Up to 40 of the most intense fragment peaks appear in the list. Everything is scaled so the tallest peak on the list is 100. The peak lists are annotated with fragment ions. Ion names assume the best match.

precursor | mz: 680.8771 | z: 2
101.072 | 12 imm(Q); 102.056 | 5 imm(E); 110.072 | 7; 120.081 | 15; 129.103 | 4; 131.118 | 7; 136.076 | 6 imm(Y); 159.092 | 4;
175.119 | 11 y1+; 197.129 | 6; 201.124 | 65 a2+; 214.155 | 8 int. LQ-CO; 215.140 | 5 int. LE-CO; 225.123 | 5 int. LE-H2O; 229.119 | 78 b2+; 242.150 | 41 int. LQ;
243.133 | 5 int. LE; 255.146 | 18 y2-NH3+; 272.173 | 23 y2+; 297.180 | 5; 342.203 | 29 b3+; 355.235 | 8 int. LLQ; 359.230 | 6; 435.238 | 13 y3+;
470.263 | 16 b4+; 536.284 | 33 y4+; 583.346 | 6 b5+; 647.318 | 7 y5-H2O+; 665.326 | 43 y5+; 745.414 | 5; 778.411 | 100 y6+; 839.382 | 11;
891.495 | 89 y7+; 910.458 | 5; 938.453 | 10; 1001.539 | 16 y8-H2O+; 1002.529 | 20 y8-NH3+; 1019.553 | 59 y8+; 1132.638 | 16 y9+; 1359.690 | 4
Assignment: DLLQILETYPR
Est. probability: 99%
Modified residues: none; Formula: C62H101N15O19; Calculated monoisotopic mass: 1359.7398 Da; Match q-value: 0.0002; Source protein: NAD-specific glutamate dehydrogenase (gdhB2, A0ABY3Z564); Precursor neutral mass: 1359.740 Da; Order not shown by the fragments: D1-L2

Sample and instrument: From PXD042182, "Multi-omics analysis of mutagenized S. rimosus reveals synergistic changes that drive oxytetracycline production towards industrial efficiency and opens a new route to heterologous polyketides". The sample was obtained from Streptomyces rimosus subsp. rimosus. Sample details: material: cells. The digestion used trypsin. The spectra were recorded on Q Exactive HF. Note that fragments of known charge are reported as if singly charged.